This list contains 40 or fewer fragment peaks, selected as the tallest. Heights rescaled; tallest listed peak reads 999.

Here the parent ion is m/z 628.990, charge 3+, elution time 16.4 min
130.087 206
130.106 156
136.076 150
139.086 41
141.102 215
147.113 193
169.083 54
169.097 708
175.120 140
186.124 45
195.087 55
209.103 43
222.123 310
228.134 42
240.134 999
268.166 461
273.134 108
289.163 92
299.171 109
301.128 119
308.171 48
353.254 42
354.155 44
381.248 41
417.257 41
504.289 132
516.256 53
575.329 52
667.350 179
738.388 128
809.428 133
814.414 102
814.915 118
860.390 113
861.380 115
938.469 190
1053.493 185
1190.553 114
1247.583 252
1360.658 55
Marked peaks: 175.120 is y1; 289.163 is y2; 417.257 is y3; 504.289 is y4; 667.350 is y5; 738.388 is y6; 809.428 is y7; 938.469 is y8; 1053.493 is y9; 1190.553 is y10; 1247.583 is y11; 1360.658 is y12; 814.414 is y15^2+; 240.134 is b2-18; 169.097 is b3-18^2+; 195.087 is int GH; 268.166 is int PAV; 308.171 is int LGH; 381.248 is int PAVL; 575.329 is int PAVLGH; 136.076 is Y immonium; 814.915 is y15^2+ isotope
Sequence: EKPAVLGHDEAAYSKNR
Chance of being right: 0.99
Modifications: none | Molecular formula: C81H129N25O27 | Observed mass: 1883.948 Da | Order taken from the database: E1-K2, P3-V5

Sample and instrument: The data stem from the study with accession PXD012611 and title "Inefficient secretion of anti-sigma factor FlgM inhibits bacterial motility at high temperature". The sample was prepared from Escherichia coli. Conditions of this sample: run type: fraction series; material: cells; pool: peptides of all growth temperatures (37°C and 42°C); extract: high pH reversed-phase peptide fraction. Cleavage enzyme: trypsin. The peptides were measured on Q Exactive.